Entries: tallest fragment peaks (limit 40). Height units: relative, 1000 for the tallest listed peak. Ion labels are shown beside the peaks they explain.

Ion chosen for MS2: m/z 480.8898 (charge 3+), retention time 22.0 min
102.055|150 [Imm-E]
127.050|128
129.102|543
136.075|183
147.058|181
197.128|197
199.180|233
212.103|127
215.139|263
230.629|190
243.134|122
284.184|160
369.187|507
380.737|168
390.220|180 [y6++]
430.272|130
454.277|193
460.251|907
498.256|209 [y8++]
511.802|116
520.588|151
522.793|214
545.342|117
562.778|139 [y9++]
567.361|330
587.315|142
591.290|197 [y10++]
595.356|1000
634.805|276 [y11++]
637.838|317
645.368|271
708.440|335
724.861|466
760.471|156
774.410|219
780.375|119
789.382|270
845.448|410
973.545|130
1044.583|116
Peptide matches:
- GDSGETDLMFGRR: fairly confident, 90%
Modified residues: none; Chemical formula: C58H93N19O22S; Intensity explained: 11%; Bonds covered: 5 of 12; Protein: Corrinoid adenosyltransferase (Amuc_0913, B2UQL0); Residues: 8-20; Organism: Akkermansia muciniphila; Order not fixed by the main ion series: G1-D2, T6-D7, L8-R13

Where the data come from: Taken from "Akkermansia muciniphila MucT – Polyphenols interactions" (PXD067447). Origin (species): Akkermansia muciniphila ATCC BAA-835. The sample: strain: MucT (ATCC BAA-835); material: cells; medium: basal medium; treatment: vehicle control; time: 21 h. The protease used was trypsin. Instrument and fragmentation method: Orbitrap Exploris 480, HCD.